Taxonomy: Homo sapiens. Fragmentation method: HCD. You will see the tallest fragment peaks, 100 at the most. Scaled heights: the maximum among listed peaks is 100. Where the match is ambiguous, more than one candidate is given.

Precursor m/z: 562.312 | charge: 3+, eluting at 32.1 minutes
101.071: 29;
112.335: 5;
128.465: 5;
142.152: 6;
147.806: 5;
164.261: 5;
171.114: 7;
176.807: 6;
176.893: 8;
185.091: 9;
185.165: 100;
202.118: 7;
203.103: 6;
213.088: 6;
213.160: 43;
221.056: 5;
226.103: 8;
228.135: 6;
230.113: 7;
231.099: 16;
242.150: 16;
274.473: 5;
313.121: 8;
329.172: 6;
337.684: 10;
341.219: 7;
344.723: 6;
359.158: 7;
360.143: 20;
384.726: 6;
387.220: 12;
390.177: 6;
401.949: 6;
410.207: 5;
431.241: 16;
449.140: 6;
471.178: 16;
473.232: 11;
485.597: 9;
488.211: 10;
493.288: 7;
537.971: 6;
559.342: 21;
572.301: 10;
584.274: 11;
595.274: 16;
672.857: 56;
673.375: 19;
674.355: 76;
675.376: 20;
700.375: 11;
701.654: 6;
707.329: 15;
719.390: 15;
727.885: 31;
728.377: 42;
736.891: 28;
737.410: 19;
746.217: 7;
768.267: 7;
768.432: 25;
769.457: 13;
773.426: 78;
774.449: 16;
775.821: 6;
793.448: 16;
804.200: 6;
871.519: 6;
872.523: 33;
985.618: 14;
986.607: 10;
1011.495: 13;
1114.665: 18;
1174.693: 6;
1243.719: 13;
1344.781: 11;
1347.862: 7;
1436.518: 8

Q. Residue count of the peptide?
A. It has 14 residues.

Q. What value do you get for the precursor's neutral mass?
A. Evaluating 3 × (m/z − 1.00728) gives 1683.914 Da.

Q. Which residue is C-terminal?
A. Arginine, written R.

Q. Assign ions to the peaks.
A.
y3 431.241
y4 559.342
y5 674.355
y5++ 337.684
y6 773.426
y6++ 387.220
y8++ 493.288
y11++ 672.857
y12++ 736.891
b2 213.160
b3 341.219
y5-NH3++ 329.172
y12-H2O++ 727.885
y12-NH3++ 728.377
a2 185.165
int. QT-CO 202.118
int. TE-CO 203.103
int. TE-H2O 213.088
int. QT 230.113
int. TE 231.099
int. LQ 242.150
int. QTE 359.158
int. TEE 360.143
imm(Q) 101.071

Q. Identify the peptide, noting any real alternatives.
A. VLQTEELVVN[Deamidated]KQQR
Confidence: confident
Alternatives: none found